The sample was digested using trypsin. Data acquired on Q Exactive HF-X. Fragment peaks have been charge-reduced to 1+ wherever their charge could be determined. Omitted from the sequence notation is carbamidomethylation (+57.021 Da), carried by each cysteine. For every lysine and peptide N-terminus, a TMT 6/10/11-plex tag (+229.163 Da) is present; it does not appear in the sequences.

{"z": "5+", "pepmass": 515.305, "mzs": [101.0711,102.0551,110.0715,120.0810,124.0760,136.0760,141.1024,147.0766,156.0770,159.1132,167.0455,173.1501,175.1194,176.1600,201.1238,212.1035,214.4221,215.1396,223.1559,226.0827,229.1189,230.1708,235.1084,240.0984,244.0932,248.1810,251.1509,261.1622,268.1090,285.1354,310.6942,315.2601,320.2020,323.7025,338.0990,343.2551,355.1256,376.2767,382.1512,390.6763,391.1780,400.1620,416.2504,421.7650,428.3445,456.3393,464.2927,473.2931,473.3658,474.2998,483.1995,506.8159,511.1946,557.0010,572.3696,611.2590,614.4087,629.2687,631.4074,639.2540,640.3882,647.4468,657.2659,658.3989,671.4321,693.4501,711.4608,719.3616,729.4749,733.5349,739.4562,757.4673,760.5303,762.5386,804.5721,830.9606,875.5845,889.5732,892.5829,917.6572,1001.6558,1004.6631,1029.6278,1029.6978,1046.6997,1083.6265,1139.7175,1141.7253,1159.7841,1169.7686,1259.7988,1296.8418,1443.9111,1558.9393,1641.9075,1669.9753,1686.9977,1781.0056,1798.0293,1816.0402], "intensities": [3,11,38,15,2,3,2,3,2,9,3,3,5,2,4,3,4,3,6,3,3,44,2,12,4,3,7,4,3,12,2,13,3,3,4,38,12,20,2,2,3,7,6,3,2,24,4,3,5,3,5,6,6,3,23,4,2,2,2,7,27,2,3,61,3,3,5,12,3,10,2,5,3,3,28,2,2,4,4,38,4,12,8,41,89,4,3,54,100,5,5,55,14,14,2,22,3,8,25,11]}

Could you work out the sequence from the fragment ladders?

The precursor sits at m/z 515.305 with charge 5+, so the neutral mass is 2571.489 Da.

In the y series, reading runs from the C-terminus and begins at water plus a proton (19.018):
y1 376.2767: +357.2589 = K(+229.16)
y2 733.5349: +357.2582 = K(+229.16)
y3 804.5721: +71.0372 = A
y4 917.6572: +113.0851 = L/I
y5 1046.6997: +129.0425 = E
y6 1159.7841: +113.0844 = L/I
y7 1296.8418: +137.0577 = H
y8 1443.9111: +147.0693 = F
y9 1558.9393: +115.0282 = D
y10 1686.9977: +128.0584 = Q
y11 1816.0402: +129.0425 = E
From the final y ion to the full peptide (MH+): 756.46 = a gap that this step does not resolve

Start at 1.007 (a proton) and follow the b series from the N-terminus:
b1 343.2551: +342.2478 = L/I with the terminal +229.16
b2 456.3393: +113.0842 = L/I
b4 658.3989: +202.0596 = maybe A + M, or D + S; order not shown
b5 757.4673: +99.0684 = V

The steps fix LL<gap 202.0596>VEQDFHLELAKK, where a mass stands for residues that they leave open. I and L are not distinguished.

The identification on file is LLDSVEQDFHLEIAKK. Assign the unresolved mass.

DS weighs 202.059, for the gap of 202.0596.
Peptide mass: 2571.488 Da (calculated).

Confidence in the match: 0.99
Identified fragments: immonium Q = 101.0711; immonium E = 102.0551; immonium H = 110.0715; immonium F = 120.0810; int(LD-CO) = 201.1238; int(HL-CO) = 223.1559; int(LD) = 229.1189; whole tag = 230.1708; int(QD) = 244.0932; int(HL) = 251.1509; int(FH) = 285.1354; a1 = 315.2601; b1 = 343.2551; y1 = 376.2767; int(DFH) = 400.1620; a2 = 428.3445; b2 = 456.3393; b4-H2O = 640.3882; b4 = 658.3989; int(EIAK) = 671.4321; a5 = 729.4749; y2 = 733.5349; b5-H2O = 739.4562; b5 = 757.4673; y3 = 804.5721; y4 = 917.6572; y5 = 1046.6997; y6 = 1159.7841; y7 = 1296.8418; y8 = 1443.9111; y9 = 1558.9393; y10-NH3 = 1669.9753; y10 = 1686.9977; y11-H2O = 1798.0293; y11 = 1816.0402